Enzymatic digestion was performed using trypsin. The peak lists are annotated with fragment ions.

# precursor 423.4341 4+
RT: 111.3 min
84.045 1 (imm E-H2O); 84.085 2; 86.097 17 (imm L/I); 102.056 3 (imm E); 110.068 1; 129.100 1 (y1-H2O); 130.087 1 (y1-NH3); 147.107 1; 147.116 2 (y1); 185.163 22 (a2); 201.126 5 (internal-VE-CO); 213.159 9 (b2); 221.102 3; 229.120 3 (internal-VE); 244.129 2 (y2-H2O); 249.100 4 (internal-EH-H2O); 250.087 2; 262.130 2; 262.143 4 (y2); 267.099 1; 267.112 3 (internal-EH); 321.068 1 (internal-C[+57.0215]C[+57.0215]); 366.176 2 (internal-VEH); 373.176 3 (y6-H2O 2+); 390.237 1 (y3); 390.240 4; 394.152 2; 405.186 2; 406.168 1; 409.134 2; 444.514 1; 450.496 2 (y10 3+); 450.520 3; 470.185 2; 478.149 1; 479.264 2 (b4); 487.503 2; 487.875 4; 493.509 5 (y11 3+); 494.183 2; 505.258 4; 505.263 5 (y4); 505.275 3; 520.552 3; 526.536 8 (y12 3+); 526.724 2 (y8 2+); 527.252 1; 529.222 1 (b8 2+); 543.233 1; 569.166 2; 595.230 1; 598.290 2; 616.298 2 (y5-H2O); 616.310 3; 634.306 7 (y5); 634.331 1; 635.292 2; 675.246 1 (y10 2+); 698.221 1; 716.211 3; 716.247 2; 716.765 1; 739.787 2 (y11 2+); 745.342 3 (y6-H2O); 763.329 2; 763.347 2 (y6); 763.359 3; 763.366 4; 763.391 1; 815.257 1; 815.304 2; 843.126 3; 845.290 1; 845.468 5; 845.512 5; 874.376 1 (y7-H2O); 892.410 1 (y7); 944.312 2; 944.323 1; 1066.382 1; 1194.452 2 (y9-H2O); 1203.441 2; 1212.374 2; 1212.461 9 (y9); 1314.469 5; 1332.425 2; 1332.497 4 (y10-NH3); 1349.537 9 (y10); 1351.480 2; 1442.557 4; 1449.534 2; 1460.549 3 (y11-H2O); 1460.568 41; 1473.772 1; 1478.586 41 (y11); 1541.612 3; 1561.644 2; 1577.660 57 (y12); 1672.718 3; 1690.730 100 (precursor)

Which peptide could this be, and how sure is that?
LVEHC[+57.0215]C[+57.0215]EEEDKDK [almost certain, 99%]

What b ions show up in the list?
b2, b4 and b8.